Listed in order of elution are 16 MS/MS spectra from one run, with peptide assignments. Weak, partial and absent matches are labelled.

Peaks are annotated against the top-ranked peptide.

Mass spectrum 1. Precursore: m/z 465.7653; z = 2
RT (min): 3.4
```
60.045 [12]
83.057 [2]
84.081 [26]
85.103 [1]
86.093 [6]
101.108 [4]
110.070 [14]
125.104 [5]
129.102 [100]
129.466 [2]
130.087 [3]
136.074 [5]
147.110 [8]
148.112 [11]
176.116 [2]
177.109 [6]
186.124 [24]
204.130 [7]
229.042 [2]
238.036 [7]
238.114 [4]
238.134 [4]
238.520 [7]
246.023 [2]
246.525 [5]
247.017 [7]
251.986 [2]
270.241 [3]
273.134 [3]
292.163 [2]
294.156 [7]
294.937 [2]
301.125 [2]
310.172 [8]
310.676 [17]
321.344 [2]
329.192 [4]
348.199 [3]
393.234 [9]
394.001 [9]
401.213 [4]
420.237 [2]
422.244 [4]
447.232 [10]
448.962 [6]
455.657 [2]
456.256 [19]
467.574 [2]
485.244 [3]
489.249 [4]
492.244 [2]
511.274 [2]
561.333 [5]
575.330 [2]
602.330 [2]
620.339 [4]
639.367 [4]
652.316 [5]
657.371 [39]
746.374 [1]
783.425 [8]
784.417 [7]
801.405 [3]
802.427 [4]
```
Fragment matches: none made
Possible sequences: no peptide assigned

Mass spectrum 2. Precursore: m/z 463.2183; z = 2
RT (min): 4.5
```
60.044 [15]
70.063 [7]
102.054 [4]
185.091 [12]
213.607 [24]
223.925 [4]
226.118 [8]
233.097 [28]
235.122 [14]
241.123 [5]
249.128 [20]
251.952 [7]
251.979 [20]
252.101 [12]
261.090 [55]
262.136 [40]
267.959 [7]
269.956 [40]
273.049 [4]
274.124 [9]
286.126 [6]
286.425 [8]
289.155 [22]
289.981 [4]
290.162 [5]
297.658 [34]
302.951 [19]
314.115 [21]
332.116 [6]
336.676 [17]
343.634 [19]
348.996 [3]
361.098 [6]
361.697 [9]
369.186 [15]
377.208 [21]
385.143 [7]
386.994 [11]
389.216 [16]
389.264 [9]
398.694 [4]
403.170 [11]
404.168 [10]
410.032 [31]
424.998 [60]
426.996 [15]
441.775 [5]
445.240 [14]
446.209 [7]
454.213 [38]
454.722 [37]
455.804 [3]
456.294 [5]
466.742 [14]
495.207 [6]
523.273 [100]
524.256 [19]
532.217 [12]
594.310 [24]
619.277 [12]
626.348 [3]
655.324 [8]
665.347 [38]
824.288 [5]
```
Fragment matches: a1 102.05, a2 233.10, b2 261.09, int(MAA) 274.12, y5(2+) 297.66, b3-H2O 314.12, y7(2+) 398.69, precursor-H2O(2+) 454.21, y4 523.27, y5 594.31, y6 665.35
Possible sequences:
* EMAAPHNR (tentative, 60%)

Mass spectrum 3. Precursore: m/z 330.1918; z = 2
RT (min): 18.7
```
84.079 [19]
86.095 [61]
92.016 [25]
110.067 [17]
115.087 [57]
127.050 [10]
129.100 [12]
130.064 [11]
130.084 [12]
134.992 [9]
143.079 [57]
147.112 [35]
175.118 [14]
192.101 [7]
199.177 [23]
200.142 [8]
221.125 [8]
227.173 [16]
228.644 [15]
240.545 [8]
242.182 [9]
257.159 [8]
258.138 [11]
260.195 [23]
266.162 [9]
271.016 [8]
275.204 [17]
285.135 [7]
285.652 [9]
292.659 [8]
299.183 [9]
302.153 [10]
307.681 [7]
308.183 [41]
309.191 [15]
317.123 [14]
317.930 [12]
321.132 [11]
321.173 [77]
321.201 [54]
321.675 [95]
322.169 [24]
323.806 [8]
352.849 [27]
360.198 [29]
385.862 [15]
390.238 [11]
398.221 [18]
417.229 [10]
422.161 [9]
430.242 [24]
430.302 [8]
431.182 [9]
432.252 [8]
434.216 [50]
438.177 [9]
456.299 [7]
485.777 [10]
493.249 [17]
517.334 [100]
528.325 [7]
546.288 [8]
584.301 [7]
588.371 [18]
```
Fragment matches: none made
Possible sequences: unassigned

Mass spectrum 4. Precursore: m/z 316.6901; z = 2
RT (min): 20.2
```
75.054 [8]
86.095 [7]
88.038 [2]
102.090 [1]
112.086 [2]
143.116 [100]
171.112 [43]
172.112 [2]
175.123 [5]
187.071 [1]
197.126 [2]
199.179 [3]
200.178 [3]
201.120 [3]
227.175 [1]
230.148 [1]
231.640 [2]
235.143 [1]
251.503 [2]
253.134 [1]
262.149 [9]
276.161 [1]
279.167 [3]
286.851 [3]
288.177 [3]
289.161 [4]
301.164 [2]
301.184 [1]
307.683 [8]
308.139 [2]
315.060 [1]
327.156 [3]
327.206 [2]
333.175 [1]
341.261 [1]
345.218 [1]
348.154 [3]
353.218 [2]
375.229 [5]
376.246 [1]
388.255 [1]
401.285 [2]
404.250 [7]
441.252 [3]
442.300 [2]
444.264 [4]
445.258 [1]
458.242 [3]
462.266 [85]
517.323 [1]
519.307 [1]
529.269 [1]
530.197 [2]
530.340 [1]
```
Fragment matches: none made
Possible sequences: no reliable match

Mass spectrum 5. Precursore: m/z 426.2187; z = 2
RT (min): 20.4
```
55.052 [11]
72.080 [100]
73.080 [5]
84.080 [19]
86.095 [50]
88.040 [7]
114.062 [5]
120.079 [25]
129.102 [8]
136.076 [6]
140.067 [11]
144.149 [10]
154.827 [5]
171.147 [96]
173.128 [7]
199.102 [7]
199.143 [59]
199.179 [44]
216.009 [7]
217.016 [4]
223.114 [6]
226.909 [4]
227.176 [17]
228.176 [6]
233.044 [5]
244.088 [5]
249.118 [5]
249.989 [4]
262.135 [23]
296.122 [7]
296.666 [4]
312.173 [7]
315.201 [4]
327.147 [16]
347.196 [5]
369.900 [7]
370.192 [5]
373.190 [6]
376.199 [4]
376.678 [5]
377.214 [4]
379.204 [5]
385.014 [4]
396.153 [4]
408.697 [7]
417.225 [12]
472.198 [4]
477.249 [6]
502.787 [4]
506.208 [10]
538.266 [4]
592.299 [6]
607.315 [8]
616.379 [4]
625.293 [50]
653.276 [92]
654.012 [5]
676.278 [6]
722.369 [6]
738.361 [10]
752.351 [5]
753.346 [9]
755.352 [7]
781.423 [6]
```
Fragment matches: none made
Possible sequences: no reliable match

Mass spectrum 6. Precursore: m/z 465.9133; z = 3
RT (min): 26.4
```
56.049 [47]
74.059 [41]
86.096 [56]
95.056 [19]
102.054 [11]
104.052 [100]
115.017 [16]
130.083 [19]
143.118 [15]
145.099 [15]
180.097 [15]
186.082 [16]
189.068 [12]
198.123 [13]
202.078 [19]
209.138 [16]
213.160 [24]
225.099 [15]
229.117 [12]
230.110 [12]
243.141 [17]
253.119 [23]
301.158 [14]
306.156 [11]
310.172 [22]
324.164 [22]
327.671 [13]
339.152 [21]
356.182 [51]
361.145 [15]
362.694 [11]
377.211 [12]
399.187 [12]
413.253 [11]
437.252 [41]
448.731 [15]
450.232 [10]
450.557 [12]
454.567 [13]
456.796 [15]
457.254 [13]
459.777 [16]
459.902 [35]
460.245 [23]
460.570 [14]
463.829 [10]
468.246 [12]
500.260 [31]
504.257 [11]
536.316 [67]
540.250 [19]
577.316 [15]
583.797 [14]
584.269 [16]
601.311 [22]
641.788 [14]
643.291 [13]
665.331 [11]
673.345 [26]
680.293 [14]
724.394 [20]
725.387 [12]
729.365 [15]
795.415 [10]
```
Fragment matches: none made
Possible sequences: none found

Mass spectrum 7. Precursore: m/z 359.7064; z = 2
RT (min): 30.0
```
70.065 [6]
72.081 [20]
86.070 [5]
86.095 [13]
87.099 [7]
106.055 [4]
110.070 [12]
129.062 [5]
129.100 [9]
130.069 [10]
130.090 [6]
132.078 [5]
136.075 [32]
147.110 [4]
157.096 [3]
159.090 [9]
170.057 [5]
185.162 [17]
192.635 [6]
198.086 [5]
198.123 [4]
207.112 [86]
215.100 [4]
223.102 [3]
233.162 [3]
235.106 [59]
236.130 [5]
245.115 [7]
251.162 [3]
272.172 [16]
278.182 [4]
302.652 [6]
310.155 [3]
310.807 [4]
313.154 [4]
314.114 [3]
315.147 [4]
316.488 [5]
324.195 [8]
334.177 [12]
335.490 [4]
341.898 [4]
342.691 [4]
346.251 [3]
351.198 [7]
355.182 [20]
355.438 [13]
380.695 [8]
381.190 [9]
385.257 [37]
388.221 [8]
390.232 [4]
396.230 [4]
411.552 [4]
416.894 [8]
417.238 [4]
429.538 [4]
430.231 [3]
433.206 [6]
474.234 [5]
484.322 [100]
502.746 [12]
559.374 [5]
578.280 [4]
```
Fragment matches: none made
Possible sequences: not identified

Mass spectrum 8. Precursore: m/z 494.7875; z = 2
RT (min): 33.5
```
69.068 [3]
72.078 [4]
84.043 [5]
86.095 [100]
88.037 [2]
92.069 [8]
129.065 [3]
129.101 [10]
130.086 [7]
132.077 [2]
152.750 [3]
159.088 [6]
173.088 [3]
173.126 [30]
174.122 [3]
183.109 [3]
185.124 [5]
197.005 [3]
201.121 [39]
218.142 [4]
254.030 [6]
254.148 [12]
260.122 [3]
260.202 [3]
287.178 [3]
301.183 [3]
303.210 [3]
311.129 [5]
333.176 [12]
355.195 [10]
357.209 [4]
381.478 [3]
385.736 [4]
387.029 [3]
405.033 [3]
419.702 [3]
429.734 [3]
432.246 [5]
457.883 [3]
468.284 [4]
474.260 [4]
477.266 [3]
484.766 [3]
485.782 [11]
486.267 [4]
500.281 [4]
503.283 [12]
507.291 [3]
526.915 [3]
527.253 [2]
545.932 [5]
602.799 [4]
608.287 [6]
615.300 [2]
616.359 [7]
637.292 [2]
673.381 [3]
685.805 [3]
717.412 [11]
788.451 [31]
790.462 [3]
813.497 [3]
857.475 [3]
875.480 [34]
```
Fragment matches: none made
Possible sequences: not identified

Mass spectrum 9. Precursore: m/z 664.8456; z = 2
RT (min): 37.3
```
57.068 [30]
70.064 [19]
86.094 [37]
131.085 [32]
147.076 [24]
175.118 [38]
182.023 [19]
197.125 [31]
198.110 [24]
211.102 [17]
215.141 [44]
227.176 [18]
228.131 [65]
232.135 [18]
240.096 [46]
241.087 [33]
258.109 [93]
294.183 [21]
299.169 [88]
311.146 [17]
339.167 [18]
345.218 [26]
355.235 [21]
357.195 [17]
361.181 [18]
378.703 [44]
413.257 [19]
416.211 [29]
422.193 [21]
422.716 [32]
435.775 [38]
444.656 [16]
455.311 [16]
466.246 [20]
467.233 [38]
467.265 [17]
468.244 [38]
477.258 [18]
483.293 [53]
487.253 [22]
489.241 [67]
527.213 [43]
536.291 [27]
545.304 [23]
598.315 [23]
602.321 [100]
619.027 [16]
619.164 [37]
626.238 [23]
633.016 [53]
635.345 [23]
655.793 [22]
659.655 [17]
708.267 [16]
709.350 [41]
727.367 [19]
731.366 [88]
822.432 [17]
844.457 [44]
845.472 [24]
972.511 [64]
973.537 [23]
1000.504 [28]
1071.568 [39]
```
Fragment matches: none made
Possible sequences: unknown

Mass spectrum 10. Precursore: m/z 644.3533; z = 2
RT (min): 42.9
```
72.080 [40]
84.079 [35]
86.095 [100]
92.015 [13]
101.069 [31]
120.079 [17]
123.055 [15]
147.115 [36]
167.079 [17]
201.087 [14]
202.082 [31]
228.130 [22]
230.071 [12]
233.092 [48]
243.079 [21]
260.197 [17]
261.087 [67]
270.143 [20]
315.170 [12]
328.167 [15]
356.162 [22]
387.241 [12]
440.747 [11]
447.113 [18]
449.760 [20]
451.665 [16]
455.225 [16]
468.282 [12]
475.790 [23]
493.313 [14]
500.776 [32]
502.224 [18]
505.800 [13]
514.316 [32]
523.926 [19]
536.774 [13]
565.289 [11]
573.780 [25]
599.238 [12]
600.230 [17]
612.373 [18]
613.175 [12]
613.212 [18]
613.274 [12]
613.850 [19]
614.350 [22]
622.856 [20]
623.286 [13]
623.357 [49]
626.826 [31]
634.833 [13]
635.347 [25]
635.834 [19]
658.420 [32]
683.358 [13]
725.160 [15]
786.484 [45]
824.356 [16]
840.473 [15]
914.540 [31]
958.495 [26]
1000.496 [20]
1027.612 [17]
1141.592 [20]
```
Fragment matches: none made
Possible sequences: no reliable match

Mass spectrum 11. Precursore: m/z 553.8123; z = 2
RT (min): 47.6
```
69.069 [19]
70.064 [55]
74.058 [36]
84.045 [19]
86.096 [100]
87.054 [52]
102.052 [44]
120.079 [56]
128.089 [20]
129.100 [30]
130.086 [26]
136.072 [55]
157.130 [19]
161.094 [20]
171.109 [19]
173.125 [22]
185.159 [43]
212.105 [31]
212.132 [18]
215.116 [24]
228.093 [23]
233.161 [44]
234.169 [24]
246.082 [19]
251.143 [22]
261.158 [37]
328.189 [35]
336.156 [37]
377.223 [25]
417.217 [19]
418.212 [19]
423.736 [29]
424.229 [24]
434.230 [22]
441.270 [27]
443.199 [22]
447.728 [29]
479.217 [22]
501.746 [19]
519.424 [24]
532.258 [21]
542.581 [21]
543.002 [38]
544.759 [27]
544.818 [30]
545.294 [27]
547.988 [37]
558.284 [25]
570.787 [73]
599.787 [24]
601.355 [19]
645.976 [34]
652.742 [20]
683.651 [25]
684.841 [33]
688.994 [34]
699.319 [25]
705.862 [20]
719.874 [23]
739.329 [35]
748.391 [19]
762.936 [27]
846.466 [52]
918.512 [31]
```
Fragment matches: none made
Possible sequences: unassigned

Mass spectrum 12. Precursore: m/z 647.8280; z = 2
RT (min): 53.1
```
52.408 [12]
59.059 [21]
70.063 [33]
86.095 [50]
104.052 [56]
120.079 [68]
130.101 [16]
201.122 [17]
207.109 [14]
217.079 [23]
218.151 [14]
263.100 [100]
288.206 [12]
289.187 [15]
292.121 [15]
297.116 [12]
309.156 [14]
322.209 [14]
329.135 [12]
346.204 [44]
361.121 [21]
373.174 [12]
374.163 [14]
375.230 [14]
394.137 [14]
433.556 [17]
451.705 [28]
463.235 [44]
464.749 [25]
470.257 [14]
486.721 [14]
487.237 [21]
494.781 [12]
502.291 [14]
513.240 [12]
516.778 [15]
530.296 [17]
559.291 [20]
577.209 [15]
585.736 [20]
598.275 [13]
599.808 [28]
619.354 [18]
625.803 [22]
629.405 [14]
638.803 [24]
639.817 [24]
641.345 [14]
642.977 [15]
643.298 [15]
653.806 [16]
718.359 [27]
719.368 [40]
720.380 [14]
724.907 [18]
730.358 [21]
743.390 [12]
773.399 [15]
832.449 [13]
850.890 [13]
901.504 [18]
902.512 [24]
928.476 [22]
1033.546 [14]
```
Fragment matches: none made
Possible sequences: no confident match

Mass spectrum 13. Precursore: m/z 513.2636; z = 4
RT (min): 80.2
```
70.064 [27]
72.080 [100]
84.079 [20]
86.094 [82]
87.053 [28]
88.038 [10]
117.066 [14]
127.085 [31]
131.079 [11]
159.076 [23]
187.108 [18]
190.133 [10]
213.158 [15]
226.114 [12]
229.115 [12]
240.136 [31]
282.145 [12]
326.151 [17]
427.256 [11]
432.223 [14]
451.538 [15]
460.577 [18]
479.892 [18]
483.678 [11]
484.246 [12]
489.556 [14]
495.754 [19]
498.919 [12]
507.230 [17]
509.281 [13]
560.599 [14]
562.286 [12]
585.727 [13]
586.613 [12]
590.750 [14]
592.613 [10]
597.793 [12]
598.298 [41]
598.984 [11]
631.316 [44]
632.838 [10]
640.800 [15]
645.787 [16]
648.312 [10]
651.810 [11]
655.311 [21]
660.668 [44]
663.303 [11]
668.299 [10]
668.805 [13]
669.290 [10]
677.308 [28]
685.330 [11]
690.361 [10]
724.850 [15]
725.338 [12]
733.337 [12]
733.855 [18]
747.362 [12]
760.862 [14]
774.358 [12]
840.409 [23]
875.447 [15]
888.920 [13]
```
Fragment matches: none made
Possible sequences: no reliable match

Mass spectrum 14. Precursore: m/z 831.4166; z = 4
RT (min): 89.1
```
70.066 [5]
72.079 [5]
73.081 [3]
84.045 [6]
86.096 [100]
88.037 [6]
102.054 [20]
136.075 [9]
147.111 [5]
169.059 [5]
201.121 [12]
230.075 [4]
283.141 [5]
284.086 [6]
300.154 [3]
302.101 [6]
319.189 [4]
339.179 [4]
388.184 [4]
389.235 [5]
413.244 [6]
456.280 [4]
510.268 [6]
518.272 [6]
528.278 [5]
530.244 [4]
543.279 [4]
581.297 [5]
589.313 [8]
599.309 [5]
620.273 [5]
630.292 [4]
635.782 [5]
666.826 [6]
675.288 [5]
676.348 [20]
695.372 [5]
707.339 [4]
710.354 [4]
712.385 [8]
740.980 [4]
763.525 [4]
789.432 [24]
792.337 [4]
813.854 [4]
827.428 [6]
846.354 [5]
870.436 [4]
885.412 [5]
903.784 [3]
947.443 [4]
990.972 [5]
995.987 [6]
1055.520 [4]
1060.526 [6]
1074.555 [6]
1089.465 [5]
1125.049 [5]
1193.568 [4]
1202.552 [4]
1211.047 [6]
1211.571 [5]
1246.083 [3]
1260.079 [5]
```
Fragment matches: none made
Possible sequences: unassigned

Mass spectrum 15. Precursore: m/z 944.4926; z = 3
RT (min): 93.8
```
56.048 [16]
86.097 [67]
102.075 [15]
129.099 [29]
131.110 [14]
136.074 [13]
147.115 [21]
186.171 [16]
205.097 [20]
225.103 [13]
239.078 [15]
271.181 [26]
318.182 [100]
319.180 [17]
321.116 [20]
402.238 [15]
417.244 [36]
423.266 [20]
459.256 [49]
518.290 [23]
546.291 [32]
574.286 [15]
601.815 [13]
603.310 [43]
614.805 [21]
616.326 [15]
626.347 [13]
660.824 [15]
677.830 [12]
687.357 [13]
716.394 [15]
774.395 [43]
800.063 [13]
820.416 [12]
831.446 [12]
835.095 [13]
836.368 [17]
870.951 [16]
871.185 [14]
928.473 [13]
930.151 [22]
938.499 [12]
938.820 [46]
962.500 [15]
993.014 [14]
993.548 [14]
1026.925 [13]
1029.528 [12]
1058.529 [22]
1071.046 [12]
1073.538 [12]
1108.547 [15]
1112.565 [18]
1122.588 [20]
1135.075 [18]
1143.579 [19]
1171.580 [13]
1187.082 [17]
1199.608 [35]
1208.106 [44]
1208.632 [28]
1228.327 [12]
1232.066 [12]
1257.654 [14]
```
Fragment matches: none made
Possible sequences: no confident match

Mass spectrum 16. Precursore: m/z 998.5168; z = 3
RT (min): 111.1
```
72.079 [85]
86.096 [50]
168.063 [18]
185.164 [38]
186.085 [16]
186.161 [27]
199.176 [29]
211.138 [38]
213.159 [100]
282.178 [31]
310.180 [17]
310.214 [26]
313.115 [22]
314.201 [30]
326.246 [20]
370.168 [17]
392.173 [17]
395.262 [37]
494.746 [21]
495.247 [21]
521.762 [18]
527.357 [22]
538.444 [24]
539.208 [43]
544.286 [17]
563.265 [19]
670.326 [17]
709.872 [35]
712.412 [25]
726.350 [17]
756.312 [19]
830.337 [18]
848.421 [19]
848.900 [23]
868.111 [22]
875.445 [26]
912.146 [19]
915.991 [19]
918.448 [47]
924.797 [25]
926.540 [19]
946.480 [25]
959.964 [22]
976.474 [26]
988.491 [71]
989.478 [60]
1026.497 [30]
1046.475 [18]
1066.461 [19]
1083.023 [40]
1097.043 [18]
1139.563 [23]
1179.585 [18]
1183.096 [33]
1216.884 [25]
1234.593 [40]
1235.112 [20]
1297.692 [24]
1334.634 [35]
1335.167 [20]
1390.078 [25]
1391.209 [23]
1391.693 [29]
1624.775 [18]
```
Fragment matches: none made
Possible sequences: no confident match

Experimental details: Biological source: Morus alba. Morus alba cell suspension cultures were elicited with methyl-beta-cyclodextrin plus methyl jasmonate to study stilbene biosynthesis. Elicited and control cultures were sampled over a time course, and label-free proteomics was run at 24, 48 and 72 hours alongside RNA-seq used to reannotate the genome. Sample details: material: suspension culture cells; extract: total protein, phenol extraction, tryptic digest. enzyme=trypsin. Fragmentation was carried out by CID, with 6550 iFunnel Q-TOF LC/MS as the instrument.